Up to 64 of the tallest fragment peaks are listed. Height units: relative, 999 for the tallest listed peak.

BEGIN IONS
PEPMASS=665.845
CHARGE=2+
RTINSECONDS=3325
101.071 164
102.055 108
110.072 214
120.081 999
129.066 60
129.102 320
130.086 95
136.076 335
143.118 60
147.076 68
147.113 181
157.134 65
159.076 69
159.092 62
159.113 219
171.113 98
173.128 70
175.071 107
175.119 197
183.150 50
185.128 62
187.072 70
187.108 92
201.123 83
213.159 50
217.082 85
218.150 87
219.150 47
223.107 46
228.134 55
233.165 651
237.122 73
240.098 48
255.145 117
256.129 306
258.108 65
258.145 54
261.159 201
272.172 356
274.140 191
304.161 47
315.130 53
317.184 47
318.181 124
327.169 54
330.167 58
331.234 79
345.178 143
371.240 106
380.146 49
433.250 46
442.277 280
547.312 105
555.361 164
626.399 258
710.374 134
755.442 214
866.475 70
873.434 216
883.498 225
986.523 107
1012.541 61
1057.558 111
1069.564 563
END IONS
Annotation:
ion	m/z
y1+ +K	147.113
y2+ +A	218.150
y3+ +I	331.234
y5+ +SE	547.312
y6+ +Y	710.374
y7+ +Y	873.434
y8+ +L	986.523
y9+ +A	1057.558
b2+ +SS	175.071
b3+ +V	274.140
b4+ +A	345.178
y1-H2O+	129.102
y1-NH3+	130.086
y2-NH3+	201.123
b3-H2O+	256.129
b4-H2O+	327.169
a2+	147.076
a4+	317.184
internal SVA	258.145
internal SEI	330.167
internal YSE	380.146
imm. E	102.055
imm. Y	136.076
Best candidate: SSVALYYSEIAK
Confidence in the match: 0.90
Monoisotopic mass: 1329.6816 Da | Intensity explained: 32% | Bond coverage: 9 of 11 | Precursor neutral mass: 1329.675 Da | Cleavage: one end was not made by the enzyme | Order taken from the database: S8-E9

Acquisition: The analysed material came from Drosophila melanogaster. The protease used was trypsin. Spectra were recorded on Q Exactive using HCD fragmentation.